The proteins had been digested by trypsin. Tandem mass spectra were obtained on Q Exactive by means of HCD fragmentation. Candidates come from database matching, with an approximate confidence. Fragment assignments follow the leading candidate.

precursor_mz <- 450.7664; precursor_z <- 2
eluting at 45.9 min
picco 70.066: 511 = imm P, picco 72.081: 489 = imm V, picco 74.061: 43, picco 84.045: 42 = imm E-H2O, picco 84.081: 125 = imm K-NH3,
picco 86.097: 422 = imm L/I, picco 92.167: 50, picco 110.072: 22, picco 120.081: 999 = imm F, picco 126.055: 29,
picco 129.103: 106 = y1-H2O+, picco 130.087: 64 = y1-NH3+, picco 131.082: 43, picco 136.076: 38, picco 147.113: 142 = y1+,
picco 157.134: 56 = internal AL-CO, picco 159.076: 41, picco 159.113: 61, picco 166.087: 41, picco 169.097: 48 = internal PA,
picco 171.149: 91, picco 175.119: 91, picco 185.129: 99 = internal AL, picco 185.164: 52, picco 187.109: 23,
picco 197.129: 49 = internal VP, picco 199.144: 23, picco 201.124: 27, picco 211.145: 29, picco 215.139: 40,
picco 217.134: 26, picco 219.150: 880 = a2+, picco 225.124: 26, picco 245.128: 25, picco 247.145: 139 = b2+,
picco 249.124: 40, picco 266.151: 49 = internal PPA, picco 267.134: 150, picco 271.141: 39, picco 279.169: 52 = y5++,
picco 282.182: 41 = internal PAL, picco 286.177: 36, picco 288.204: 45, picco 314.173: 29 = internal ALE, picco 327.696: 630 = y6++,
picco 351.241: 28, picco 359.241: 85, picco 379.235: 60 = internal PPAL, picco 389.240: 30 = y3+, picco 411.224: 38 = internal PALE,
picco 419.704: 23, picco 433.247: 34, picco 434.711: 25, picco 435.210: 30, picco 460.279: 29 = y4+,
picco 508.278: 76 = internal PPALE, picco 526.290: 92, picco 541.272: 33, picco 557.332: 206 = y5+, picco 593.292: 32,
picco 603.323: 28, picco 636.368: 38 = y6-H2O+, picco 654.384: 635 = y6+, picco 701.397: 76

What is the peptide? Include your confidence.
{"FVPPALEK": 0.99}